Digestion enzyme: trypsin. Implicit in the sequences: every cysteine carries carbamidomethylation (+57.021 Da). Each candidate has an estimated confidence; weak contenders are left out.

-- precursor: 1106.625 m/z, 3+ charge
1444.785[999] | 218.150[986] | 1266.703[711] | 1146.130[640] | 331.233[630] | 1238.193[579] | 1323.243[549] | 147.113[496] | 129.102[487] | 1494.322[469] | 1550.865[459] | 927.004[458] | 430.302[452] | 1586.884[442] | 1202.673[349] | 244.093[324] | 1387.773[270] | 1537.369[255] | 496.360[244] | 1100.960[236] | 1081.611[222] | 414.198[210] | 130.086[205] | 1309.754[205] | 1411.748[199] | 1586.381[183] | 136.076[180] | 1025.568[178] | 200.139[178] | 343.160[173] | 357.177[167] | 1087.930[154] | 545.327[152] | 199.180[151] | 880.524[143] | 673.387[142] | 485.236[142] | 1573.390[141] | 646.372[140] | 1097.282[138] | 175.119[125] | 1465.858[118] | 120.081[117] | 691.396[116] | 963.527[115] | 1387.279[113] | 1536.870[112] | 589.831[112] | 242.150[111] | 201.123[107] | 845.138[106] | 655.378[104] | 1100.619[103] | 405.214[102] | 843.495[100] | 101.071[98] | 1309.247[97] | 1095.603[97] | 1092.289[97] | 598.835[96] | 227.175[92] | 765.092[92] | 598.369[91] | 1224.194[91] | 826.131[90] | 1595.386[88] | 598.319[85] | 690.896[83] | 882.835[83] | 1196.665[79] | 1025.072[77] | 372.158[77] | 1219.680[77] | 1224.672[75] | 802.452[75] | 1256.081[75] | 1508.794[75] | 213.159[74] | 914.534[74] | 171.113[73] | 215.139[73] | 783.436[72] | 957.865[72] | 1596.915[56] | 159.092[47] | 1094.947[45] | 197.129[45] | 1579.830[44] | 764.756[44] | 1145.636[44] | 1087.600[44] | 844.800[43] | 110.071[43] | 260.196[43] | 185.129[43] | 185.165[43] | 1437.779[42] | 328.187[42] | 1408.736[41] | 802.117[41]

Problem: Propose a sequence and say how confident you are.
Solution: IILRPASEGTGTIAGGAMRPVLELAGIQDVIAK
Chance of being right: 0.99
Alternative assignments: none

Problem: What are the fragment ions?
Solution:
y1: 147.113
y2: 218.150
y3: 331.233
y4: 430.302
y5: 545.327
y6: 673.387
y8: 843.495
y9: 914.534
y14: 1465.858
y25^2: 1219.680
y29^2: 1411.748
b2: 227.175
b4: 496.360
b8: 880.524
b12: 1196.665
b12^2: 598.835
b13: 1309.754
b13^2: 655.378
b14^2: 690.896
b17^2: 783.436
b19^2: 927.004
b21^2: 1025.072
b22^2: 1081.611
b23^2: 1146.130
b24^2: 1202.673
b25^2: 1238.193
b26^2: 1266.703
b27^2: 1323.243
b28^2: 1387.279
b29^2: 1444.785
b30^2: 1494.322
b31^2: 1550.865
b32^2: 1586.381
y1-H2O: 129.102
y1-NH3: 130.086
y2-H2O: 200.139
y2-NH3: 201.123
b12-H2O^2: 589.831
b13-H2O^2: 646.372
a2: 199.180
parent-H2O^3: 1100.619
parent-NH3^3: 1100.960
internal-GI: 171.113
internal-IA: 185.129
internal-VL-CO: 185.165
internal-PV: 197.129
internal-VL: 213.159
internal-TI: 215.139
internal-IQ: 242.150
internal-QD: 244.093
internal-DVI: 328.187
internal-QDV: 343.160
internal-IQD: 357.177
internal-GIQD: 414.198
Imm-Q: 101.071
b14^2+i: 691.396
b21^2+i: 1025.568
b28^2+i: 1387.773
b32^2+i: 1586.884

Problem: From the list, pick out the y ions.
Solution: y1, y2, y3, y4, y5, y6, y8, y9, y14, y25 and y29.